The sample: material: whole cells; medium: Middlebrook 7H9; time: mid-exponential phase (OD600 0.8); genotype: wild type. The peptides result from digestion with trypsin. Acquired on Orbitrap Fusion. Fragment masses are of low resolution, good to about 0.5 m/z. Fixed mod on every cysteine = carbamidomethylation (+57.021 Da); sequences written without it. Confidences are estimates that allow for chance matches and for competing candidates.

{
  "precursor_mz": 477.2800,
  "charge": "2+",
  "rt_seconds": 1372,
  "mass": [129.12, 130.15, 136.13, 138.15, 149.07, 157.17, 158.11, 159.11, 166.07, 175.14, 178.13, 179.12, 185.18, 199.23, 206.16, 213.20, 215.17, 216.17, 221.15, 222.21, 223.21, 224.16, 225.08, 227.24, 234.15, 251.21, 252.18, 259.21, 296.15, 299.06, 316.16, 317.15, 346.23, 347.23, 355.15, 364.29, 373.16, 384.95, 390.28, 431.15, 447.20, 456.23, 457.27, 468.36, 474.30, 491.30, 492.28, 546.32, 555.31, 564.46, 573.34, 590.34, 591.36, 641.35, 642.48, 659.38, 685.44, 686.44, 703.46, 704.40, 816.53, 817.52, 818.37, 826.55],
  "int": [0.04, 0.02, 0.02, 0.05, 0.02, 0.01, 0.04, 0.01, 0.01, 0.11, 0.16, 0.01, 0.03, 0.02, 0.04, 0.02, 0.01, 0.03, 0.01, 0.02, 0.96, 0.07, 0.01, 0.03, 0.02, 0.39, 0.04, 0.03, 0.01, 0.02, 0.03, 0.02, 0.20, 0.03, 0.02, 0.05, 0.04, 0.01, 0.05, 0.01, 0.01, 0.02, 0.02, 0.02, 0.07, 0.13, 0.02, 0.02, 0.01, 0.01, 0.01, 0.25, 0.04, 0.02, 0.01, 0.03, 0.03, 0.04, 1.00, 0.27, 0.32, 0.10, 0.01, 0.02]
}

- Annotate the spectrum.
  y7 (703.46) | a2 (223.21) | b2 (251.21) | y8 (816.53) | y7 iso1 (704.40) | y6 (590.34) | b3-H2O (346.23) | y5 (491.30) | y1 (175.14) | y8 iso1 (817.52) | y5-NH3 (474.30) | b3 (364.29) | y4 (390.28) | y4-NH3 (373.16) | y1-NH3 (158.11) | y7-NH3 (686.44) | y6 iso1 (591.36) | y2-NH3 (259.21) | y3-NH3 (316.16) | y7-H2O (685.44) | y5 iso1 (492.28) | b2-NH3 (234.15)

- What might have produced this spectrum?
  HILVTGGTR [99%]

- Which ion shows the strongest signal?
  It is y7 at m/z 703.46: the last 7 residues (LVTGGTR), charge 1+.

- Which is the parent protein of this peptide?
  Short-chain dehydrogenase/reductase SDR (MSMEI_4026, I7GCW9), residues 9 to 17.